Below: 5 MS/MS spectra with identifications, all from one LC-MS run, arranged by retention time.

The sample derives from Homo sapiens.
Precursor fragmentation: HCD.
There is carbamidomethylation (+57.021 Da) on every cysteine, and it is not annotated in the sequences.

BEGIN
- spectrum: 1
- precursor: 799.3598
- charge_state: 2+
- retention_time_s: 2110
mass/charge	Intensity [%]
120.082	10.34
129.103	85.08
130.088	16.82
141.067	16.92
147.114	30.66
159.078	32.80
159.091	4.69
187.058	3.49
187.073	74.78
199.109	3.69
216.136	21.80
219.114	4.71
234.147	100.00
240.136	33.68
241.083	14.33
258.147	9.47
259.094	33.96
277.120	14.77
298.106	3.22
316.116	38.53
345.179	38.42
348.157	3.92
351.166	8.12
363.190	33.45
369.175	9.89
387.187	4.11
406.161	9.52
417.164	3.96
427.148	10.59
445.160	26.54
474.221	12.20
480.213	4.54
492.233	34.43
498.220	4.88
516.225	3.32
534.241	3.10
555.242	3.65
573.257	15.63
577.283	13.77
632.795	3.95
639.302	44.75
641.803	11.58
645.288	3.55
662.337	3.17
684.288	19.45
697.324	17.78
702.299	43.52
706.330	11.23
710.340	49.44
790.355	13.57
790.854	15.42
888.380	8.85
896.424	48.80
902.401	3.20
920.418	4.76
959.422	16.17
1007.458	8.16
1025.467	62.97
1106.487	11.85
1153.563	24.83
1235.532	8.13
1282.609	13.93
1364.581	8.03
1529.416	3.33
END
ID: GEEEKEWAFEESK (confidence 99%)
Precursor error: +6.7 ppm
Explained intensity: 95%
Residues the ladder does not order: G1-E2
Ions assigned:
120.082: F immonium
129.103: y1-H2O+
130.088: y1-NH3+
147.114: y1+
159.078: a2+
159.091: W immonium
187.073: b2+
216.136: y2-H2O+
219.114: internal AF
234.147: y2+
240.136: internal EK-H2O
241.083: internal EE-H2O
258.147: internal EK
259.094: internal EE
277.120: internal FE
298.106: b3-H2O+
316.116: b3+
345.179: y3-H2O+
348.157: internal AFE
363.190: y3+
387.187: internal EEK
406.161: internal FEE
417.164: a4+
427.148: b4-H2O+
445.160: b4+
474.221: y4-H2O+
480.213: b8++
492.233: y4+
534.241: internal EWAF
555.242: b5-H2O+
573.257: b5+
577.283: y9++
632.795: y10-H2O++
639.302: y5+
641.803: y10++
684.288: b6-H2O+
697.324: y11-H2O++
702.299: b6+
706.330: y11++
710.340: y6+
790.355: p-H2O++
790.854: p-NH3++
888.380: b7+
896.424: y7+
959.422: b8+
1007.458: y8-H2O+
1025.467: y8+
1106.487: b9+
1153.563: y9+
1235.532: b10+
1282.609: y10+
1364.581: b11+

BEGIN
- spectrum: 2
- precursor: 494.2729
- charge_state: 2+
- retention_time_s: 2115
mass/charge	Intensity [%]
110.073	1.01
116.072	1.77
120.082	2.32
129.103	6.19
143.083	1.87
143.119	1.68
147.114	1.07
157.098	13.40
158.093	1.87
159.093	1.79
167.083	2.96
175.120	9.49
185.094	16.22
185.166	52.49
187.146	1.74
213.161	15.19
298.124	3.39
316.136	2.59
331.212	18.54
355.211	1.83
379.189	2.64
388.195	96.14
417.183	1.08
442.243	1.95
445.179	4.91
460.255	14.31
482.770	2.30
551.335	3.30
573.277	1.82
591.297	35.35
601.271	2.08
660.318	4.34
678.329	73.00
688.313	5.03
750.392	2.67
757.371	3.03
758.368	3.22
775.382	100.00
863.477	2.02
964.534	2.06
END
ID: LVPSMEGVR (confidence 99%)
Precursor error: +9.5 ppm
Explained intensity: 93%
Residues the ladder does not order: L1-V2, G7-V8
Ions assigned:
129.103: internal GV-CO
157.098: internal GV
158.093: y1-NH3+
167.083: internal PS-H2O
175.120: y1+
185.094: internal PS
185.166: a2+
213.161: b2+
298.124: internal PSM-H2O
316.136: internal PSM
331.212: y3+
379.189: y7-H2O++
388.195: y7++
417.183: internal MEGV
442.243: y4-H2O+
445.179: internal PSME
460.255: y4+
591.297: y5+
601.271: internal PSMEGV
660.318: y6-H2O+
678.329: y6+
757.371: y7-H2O+
775.382: y7+

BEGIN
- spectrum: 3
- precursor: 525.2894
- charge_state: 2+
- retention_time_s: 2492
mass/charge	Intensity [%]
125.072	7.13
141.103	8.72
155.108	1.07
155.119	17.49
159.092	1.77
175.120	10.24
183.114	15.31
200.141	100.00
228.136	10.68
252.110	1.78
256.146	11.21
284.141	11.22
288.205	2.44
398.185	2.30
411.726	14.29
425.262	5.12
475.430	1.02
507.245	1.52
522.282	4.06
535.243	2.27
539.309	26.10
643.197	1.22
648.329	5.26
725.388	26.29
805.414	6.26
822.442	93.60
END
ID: NIPWNHIR (confidence 99%)
Precursor error: +7.2 ppm
Explained intensity: 86%
Residues the ladder does not order: N1-I2
Ions assigned:
159.092: W immonium
175.120: y1+
200.141: a2+
228.136: b2+
252.110: internal NH
256.146: internal PW-CO
284.141: internal PW
288.205: y2+
398.185: internal PWN
411.726: y6++
425.262: y3+
522.282: y4-NH3+
535.243: internal PWNH
539.309: y4+
648.329: internal PWNHI
725.388: y5+
805.414: y6-NH3+
822.442: y6+

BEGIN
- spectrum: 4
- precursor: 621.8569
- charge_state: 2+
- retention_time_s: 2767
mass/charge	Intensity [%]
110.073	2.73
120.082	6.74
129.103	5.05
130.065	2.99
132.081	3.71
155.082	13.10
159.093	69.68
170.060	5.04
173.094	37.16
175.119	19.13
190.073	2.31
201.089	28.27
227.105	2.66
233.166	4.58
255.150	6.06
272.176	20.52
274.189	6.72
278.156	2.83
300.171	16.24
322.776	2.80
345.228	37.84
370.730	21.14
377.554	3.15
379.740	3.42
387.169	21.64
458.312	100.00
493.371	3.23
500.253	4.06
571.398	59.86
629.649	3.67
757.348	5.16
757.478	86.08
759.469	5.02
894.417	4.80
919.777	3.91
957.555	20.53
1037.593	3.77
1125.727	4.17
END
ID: (ac)-SRAEWLLAVR (confidence 99%)
Precursor error: +9.0 ppm
Explained intensity: 84%
Residues the ladder does not order: S1-R2, A3-E4
Ions assigned:
159.093: W immonium
173.094: internal AE-CO
175.119: y1+
201.089: internal AE
272.176: internal WL-CO
274.189: y2+
300.171: internal WL
345.228: y3+
370.730: y6-NH3++
387.169: internal AEW
458.312: y4+
500.253: internal AEWL
571.398: y5+
757.478: y6+
957.555: y8+

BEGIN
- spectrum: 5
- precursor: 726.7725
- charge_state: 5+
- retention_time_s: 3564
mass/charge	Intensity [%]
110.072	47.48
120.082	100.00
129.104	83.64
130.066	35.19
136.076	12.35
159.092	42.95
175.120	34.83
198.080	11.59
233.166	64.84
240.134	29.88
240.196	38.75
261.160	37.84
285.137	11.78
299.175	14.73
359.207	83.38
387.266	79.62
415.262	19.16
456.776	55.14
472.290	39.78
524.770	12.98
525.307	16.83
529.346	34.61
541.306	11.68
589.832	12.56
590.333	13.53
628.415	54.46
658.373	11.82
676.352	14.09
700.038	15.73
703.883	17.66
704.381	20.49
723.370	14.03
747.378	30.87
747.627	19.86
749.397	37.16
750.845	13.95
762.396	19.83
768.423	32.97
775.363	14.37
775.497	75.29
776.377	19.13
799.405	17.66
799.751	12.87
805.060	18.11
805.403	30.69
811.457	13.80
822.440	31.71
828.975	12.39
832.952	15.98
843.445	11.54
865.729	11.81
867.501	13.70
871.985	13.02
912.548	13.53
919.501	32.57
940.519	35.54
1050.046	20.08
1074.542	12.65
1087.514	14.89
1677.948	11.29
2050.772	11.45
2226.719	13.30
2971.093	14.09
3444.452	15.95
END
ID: RLFLDGEEEKEWAFEESKIDEHHFVAVALR (confidence 90%)
Precursor error: +8.6 ppm
Explained intensity: 36%
Residues the ladder does not order: R1-K10, E11-W12, F14-E16, S17-K18, I19-D20, A26-L29
Ions assigned:
110.072: H immonium
120.082: F immonium
159.092: W immonium
175.120: y1+
456.776: y8++
525.307: y9++
529.346: y5+
541.306: y14+++
589.832: y10++
590.333: y10++ 13C
628.415: y6+
676.352: y17+++
700.038: y18+++
703.883: y12++
704.381: y12++ 13C
723.370: p-NH3^5
775.497: y7+
805.060: y20+++
811.457: y14++
912.548: y8+